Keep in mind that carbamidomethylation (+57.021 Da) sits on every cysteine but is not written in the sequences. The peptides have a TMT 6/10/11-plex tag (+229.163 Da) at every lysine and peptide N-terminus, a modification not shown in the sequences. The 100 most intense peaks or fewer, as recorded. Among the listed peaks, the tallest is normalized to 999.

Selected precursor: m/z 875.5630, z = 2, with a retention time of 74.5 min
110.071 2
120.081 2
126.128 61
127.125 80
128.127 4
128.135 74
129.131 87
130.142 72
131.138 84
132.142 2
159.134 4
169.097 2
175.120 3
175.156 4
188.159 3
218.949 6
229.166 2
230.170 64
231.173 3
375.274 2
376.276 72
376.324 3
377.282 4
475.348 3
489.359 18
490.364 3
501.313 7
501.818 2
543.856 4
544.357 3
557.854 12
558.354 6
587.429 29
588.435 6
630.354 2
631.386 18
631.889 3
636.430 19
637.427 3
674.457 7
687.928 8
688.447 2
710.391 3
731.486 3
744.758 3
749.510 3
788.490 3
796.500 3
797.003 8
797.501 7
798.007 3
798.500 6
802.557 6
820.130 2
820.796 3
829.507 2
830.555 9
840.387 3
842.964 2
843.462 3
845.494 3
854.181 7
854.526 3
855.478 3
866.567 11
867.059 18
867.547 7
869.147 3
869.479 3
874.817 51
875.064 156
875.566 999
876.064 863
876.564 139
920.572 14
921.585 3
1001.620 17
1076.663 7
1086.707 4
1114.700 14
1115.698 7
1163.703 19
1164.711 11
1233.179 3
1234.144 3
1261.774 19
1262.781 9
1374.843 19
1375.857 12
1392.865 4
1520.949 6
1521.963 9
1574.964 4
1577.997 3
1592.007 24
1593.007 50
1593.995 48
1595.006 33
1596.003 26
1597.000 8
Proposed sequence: KSGVGNIFIK
Chance of being right: 99%
Modified residues: only the fixed ones
Molecular formula: C73[13C]12H143N16[15N]3O19
Mass error: -0.4 ppm
Explained intensity: 84%
Cleavages seen: 8 of 9
Interpreted peaks:
ion	m/z
y1	376.276
y2	489.359
y3	636.430
y4	749.510
y6	920.572
y8	1076.663
y9	1163.703
b1	587.429
b2	674.457
b3	731.486
b4	830.555
b6	1001.620
b6 2+	501.313
b7	1114.700
b7 2+	557.854
b8	1261.774
b8 2+	631.386
b9	1374.843
b9 2+	687.928
a4	802.557
a7	1086.707
parent-H2O 2+	866.567
parent-NH3 2+	867.059
parent 2+	875.566
F immonium	120.081
tag ion	230.170
reporter ion	126.128
reporter ion	127.125
reporter ion	128.127
reporter ion	128.135
reporter ion	129.131
reporter ion	130.142
reporter ion	131.138
reporter ion isotope	132.142
tag ion isotope	231.173
y1 isotope	377.282
y2 isotope	490.364
b6 2+ isotope	501.818
b7 2+ isotope	558.354
b1 isotope	588.435
b8 2+ isotope	631.889
parent 2+ isotope	876.064
parent 2+ 2nd isotope	876.564
b7 isotope	1115.698
y9 isotope	1164.711
b8 isotope	1262.781
b9 isotope	1375.857

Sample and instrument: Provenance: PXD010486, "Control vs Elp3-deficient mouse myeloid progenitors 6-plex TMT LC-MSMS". The sample was taken from Mus musculus. Sample conditions: material: bone marrow myeloid progenitor cells (Lineage- Sca1- Kit+); genotypes mixed: control (Elp3 floxed) and Elp3-deficient (Elp3 floxed vav-iCre), 3 each. The protease here was trypsin. The experiment used Q Exactive as its mass spectrometer.